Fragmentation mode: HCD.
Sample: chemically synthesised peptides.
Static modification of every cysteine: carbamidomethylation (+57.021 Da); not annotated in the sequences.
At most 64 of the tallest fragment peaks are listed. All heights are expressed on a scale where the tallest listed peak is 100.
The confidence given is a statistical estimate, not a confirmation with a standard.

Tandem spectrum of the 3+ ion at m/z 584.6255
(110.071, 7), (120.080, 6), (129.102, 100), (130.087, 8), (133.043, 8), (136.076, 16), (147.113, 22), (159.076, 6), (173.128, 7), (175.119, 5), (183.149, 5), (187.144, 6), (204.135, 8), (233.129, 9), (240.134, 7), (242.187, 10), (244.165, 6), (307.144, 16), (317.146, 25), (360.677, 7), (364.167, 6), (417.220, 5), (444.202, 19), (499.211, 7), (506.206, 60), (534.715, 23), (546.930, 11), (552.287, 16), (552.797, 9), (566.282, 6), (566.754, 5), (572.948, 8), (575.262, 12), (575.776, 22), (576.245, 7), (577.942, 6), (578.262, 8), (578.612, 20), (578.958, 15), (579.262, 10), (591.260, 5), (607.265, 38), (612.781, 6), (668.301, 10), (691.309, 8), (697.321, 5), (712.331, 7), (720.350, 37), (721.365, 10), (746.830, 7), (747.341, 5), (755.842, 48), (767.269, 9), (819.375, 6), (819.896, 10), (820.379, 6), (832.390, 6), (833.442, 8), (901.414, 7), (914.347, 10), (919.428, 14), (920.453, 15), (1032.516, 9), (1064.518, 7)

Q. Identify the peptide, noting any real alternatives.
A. LKSAQCGSSIIYHCK
Estimated probability: 0.99

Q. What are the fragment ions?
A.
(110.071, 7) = imm H, (120.080, 6) = ?, (129.102, 100) = y1-H2O, (130.087, 8) = y1-NH3, (133.043, 8) = imm C(cam), (136.076, 16) = imm Y, (147.113, 22) = y1, (159.076, 6) = internal-SA, (173.128, 7) = ?, (175.119, 5) = ?, (183.149, 5) = ?, (187.144, 6) = ?, (204.135, 8) = ?, (233.129, 9) = ?, (240.134, 7) = ?, (242.187, 10) = b2, (244.165, 6) = ?, (307.144, 16) = y2, (317.146, 25) = ?, (360.677, 7) = y5++, (364.167, 6) = ?, (417.220, 5) = y6++, (444.202, 19) = y3, (499.211, 7) = ?, (506.206, 60) = ?, (534.715, 23) = ?, (546.930, 11) = y14+++, (552.287, 16) = ?, (552.797, 9) = ?, (566.282, 6) = ?, (566.754, 5) = ?, (572.948, 8) = ?, (575.262, 12) = ?, (575.776, 22) = ?, (576.245, 7) = ?, (577.942, 6) = ?, (578.262, 8) = ?, (578.612, 20) = p-H2O+++, (578.958, 15) = ?, (579.262, 10) = ?, (591.260, 5) = ?, (607.265, 38) = y4, (612.781, 6) = y10++, (668.301, 10) = y11-NH3++, (691.309, 8) = ?, (697.321, 5) = ?, (712.331, 7) = y12++, (720.350, 37) = y5, (721.365, 10) = ?, (746.830, 7) = y13-H2O++, (747.341, 5) = ?, (755.842, 48) = y13++, (767.269, 9) = ?, (819.375, 6) = ?, (819.896, 10) = y14++, (820.379, 6) = ?, (832.390, 6) = b8, (833.442, 8) = y6, (901.414, 7) = b9-H2O, (914.347, 10) = ?, (919.428, 14) = b9, (920.453, 15) = y7, (1032.516, 9) = b10, (1064.518, 7) = y9